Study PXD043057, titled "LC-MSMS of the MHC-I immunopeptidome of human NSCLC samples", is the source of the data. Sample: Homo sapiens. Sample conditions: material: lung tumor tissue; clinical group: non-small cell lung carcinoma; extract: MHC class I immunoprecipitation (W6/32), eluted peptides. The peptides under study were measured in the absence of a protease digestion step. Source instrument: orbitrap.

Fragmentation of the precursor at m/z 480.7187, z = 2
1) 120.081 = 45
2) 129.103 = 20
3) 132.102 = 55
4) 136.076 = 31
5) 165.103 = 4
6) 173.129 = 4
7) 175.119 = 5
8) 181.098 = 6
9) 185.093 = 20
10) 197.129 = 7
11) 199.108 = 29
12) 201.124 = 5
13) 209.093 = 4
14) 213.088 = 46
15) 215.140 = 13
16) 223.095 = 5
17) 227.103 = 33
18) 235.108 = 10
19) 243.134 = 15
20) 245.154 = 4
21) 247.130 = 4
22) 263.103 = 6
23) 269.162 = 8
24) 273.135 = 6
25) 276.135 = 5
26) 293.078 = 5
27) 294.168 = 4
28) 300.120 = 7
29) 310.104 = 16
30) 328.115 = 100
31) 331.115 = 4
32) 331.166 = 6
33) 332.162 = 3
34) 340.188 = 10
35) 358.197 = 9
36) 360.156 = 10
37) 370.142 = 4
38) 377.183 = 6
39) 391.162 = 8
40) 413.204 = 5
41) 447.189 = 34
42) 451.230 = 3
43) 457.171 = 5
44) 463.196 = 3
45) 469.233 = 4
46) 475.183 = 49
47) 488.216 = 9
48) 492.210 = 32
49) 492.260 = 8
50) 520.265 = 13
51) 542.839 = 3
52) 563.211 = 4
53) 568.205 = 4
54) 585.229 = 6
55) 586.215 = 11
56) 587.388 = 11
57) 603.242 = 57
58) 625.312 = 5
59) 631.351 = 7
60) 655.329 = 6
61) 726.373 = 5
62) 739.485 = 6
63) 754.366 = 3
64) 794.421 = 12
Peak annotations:
* 120.08 = F immonium
* 132.10 = y1+
* 185.09 = a2+
* 199.11 = int(PE-CO)
* 209.09 = int(PE-H2O)
* 213.09 = b2+
* 227.10 = int(PE)
* 235.11 = int(DF-CO)
* 243.13 = y2-H2O+
* 263.10 = int(DF)
* 276.14 = int(FQ)
* 300.12 = a3+
* 310.10 = b3-H2O+
* 328.12 = b3+
* 340.19 = y3-H2O+
* 358.20 = y3+
* 360.16 = int(PDF)
* 391.16 = int(DFQ)
* 447.19 = a4+
* 457.17 = b4-H2O+
* 469.23 = y4-NH3+
* 475.18 = b4+
* 488.22 = int(PDFQ)
* 585.23 = b5-H2O+
* 586.22 = b5-NH3+
* 603.24 = b5+
Candidates, best first:
1) DPDFQPEL 98%
Mods: none
Elemental formula: C43H61N9O16
Calculated monoisotopic mass: 959.4236 Da
Mass error: -0.8 ppm
Cleavages seen: 5 of 7
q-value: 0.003
Source protein: Thioredoxin-like protein 1 (TXNL1, O43396)
Species: Homo sapiens
Precursor neutral mass: 959.423 Da